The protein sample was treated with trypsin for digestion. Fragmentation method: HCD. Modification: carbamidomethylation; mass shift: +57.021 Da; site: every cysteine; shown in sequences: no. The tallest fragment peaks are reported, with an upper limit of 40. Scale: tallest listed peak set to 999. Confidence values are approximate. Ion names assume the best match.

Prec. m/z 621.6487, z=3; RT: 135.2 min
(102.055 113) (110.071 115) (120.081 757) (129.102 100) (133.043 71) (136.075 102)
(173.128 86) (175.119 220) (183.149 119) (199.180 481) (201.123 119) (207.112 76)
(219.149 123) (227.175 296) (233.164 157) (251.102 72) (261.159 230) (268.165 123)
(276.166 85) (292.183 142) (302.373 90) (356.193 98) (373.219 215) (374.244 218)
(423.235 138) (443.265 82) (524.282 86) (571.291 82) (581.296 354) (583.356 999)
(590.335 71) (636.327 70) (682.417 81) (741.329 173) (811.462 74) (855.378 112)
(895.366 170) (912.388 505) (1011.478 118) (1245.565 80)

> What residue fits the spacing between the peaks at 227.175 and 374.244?
Measured gap 147.069 versus residue mass 147.068: a match to phenylalanine (F).

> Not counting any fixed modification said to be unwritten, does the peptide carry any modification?
No, none.

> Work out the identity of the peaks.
[(175.119, "y1+"), (276.166, "y2+"), (423.235, "y3+"), (524.282, "y4+"), (741.329, "y6+"), (855.378, "y7+"), (1245.565, "y11+"), (227.175, "b2+"), (374.244, "b3+"), (895.366, "y8-NH3+"), (199.180, "a2+"), (233.164, "internal IF-CO"), (261.159, "internal IF"), (120.081, "immonium F"), (133.043, "immonium C(cam)")]

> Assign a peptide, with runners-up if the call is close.
IIFLMSFVGNCGTFTR, confident
Probable second peptide in the scan: LSPAVLLSGLTEVPIPTR [z=3] - b2+ 201.123, y3+ 373.219, y5+ 583.356, y6+ 682.417, y7+ 811.462